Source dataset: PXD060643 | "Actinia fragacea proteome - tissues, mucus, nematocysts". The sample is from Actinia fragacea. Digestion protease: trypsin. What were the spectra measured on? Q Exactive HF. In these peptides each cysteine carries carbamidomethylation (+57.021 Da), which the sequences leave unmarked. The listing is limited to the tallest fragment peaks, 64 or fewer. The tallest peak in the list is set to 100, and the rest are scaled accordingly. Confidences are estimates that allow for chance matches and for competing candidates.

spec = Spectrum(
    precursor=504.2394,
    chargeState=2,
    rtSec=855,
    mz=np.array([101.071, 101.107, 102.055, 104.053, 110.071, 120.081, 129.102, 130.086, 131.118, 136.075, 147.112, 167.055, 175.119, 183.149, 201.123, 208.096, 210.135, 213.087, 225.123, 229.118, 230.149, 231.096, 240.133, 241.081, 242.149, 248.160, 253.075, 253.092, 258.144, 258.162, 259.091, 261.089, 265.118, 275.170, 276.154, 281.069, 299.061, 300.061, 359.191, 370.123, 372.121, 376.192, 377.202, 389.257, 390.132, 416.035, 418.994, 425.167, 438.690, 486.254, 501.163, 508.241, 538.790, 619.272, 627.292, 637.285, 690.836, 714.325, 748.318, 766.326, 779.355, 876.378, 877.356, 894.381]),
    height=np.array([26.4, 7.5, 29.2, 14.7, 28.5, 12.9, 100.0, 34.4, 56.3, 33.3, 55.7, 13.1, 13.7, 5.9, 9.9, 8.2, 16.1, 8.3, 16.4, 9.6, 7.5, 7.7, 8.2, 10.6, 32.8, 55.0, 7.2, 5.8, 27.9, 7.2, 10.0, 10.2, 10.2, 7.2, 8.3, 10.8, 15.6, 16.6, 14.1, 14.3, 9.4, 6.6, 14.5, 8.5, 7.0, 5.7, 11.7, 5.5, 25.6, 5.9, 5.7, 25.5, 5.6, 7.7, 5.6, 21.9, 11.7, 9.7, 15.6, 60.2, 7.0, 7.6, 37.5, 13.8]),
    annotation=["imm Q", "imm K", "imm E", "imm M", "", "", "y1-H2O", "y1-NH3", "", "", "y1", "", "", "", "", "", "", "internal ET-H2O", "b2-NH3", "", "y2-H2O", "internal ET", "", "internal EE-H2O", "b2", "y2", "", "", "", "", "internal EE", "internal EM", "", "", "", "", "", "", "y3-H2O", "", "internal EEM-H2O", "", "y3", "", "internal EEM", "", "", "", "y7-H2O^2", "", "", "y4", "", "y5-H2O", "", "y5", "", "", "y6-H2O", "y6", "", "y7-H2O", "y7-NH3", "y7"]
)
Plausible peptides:
* LQEEMETK (confidence 0.99)
Mods: none; Molecular formula: C41H70N10O17S; Calculated monoisotopic mass: 1006.4641 Da; Precursor error: +0.1 ppm; Share of listed intensity explained: 61%; Bond coverage: 7 of 7; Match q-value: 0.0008; Precursor neutral mass: 1006.464 Da